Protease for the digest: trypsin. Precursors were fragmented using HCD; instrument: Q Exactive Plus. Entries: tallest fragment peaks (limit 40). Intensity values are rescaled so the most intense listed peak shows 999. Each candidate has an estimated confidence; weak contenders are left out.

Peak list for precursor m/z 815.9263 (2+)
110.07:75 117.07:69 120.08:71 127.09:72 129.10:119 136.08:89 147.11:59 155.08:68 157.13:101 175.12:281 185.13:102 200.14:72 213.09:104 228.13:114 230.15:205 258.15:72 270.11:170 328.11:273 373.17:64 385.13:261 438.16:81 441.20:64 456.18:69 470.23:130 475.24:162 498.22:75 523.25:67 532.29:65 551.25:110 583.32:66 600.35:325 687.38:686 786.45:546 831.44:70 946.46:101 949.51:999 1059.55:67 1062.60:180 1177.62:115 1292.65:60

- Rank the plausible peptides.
  LAGPDDIYVSPSQIR
Certainty: 99%

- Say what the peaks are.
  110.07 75 none
117.07 69 none
120.08 71 none
127.09 72 int. GP-CO
129.10 119 none
136.08 89 imm. Y
147.11 59 none
155.08 68 int. GP
157.13 101 a2
175.12 281 y1
185.13 102 b2
200.14 72 none
213.09 104 int. PD
228.13 114 none
230.15 205 none
258.15 72 none
270.11 170 int. GPD
328.11 273 int. PDD
373.17 64 none
385.13 261 int. GPDD
438.16 81 none
441.20 64 int. PDDI
456.18 69 none
470.23 130 none
475.24 162 none
498.22 75 none
523.25 67 none
532.29 65 none
551.25 110 b6-H2O
583.32 66 y5-NH3
600.35 325 y5
687.38 686 y6
786.45 546 y7
831.44 70 none
946.46 101 none
949.51 999 y8
1059.55 67 none
1062.60 180 y9
1177.62 115 y10
1292.65 60 y11

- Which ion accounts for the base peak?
  m/z 949.51: y8, the last 8 residues (YVSPSQIR), charge 1+.

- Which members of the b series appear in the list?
  b2.

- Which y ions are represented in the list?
  y1, y5, y6, y7, y8, y9, y10 and y11.